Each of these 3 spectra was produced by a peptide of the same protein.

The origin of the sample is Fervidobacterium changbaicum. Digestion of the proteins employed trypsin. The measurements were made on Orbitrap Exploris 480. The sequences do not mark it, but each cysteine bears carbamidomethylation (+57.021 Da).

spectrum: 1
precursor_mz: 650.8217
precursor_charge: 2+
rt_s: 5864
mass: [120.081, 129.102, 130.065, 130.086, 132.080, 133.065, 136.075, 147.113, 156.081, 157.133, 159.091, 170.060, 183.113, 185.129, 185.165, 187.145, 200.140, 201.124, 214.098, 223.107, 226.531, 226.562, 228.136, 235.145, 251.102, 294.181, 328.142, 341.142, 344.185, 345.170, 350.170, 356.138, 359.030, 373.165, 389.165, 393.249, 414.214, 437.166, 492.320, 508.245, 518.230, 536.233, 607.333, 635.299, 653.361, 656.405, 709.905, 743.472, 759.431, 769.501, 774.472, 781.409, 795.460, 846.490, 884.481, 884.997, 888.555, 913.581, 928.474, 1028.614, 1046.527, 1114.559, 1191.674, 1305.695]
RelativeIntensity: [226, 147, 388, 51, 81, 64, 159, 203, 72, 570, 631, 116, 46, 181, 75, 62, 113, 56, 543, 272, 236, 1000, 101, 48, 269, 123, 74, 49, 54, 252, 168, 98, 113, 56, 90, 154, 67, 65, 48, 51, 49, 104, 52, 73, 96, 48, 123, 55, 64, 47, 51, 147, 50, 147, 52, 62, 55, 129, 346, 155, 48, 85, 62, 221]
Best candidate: WWFSSDVVFK
Estimated probability: 99%
Close rivals: none found
Explained peaks: 147.113 (y1), 294.181 (y2), 393.249 (y3), 492.320 (y4), 607.333 (y5), 781.409 (y7), 928.474 (y8), 1114.559 (y9), 373.165 (b2), 129.102 (y1-H2O), 130.086 (y1-NH3), 345.170 (a2), 389.165 (internal SSDV), 437.166 (internal FSSD), 120.081 (Imm-F), 159.091 (Imm-W)

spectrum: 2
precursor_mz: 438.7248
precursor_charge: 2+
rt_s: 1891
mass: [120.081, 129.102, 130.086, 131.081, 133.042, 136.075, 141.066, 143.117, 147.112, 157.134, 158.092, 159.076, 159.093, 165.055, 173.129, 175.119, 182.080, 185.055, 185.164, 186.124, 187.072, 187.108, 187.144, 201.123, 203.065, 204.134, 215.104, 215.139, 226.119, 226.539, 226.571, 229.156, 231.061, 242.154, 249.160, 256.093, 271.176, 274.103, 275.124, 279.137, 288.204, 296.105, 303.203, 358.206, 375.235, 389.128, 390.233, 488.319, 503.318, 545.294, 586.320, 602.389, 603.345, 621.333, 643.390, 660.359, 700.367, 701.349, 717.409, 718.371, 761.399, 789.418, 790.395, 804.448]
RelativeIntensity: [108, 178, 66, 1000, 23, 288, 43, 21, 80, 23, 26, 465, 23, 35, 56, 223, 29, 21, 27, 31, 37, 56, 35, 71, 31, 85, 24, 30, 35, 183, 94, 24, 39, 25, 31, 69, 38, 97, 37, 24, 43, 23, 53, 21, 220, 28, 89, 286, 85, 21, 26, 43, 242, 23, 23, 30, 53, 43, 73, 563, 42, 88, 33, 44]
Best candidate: SADDISLR
Estimated probability: 99%
Close rivals: none found
Explained peaks: 175.119 (y1), 288.204 (y2), 375.235 (y3), 488.319 (y4), 603.345 (y5), 718.371 (y6), 159.076 (b2), 274.103 (b3), 389.128 (b4), 158.092 (y1-NH3), 271.176 (y2-NH3), 358.206 (y3-NH3), 586.320 (y5-NH3), 700.367 (y6-H2O), 701.349 (y6-NH3), 141.066 (b2-H2O), 256.093 (b3-H2O), 131.081 (a2), 173.129 (internal IS-CO), 187.072 (internal AD), 201.123 (internal IS), 203.065 (internal DD-CO), 231.061 (internal DD)
Probable second peptide in the scan: ASDVLSVGK/2 at m/z 438.25, with 147.112 (y1), 204.134 (y2), 303.203 (y3), 390.233 (y4), 503.318 (y5), 602.389 (y6), 717.409 (y7), 804.448 (y8)

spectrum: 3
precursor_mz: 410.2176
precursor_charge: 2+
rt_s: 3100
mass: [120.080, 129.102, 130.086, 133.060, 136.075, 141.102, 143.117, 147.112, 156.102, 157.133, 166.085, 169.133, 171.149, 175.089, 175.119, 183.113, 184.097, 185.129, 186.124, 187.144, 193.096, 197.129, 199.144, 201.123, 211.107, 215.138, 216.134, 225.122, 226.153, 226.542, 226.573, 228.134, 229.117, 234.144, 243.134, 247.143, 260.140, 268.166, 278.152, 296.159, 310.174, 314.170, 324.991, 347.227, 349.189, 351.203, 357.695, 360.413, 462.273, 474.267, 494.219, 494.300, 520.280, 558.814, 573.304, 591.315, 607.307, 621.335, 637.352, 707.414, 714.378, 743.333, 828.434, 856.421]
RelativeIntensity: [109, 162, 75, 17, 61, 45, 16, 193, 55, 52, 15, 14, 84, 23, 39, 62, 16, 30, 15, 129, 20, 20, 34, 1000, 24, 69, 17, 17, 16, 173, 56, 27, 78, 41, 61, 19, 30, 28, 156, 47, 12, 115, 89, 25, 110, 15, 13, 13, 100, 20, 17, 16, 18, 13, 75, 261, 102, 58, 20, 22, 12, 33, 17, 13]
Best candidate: DIELAMK
Estimated probability: 98%
Close rivals: none found
Explained peaks: 147.112 (y1), 278.152 (y2), 349.189 (y3), 462.273 (y4), 591.315 (y5), 296.159 (y5(2+)), 229.117 (b2), 129.102 (y1-H2O), 130.086 (y1-NH3), 260.140 (y2-H2O), 573.304 (y5-H2O), 211.107 (b2-H2O), 201.123 (a2), 157.133 (internal LA-CO), 185.129 (internal LA), 215.138 (internal IE-CO), 225.122 (internal IE-H2O), 243.134 (internal IE), 314.170 (internal ELA)

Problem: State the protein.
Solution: Reverse gyrase (rgy, A0ABX5QV74).

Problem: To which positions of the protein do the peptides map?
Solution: DIELAMK (226-232), SADDISLR (490-497), WWFSSDVVFK (552-561).

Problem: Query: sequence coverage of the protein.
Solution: The protein has 1140 residues and they cover 25 of them (2%).